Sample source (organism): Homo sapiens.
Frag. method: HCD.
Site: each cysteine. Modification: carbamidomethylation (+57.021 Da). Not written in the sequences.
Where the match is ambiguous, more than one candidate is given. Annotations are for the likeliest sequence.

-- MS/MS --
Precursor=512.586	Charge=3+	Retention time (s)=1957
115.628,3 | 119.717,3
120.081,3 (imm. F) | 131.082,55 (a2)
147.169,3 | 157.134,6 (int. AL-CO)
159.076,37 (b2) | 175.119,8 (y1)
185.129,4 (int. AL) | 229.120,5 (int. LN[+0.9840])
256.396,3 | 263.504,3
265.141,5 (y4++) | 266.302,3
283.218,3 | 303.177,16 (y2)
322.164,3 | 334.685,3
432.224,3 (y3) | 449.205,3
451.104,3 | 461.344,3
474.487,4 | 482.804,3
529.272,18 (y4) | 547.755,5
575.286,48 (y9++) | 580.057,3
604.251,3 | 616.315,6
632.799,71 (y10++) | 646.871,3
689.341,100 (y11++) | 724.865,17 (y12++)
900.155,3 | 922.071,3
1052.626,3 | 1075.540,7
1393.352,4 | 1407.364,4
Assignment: SALN[+0.9840]FRETSPEQR
Confidence: near certain
Modified residues: deamidation on N4
Cleavages seen: 8 of 12
Precursor neutral mass: 1534.736 Da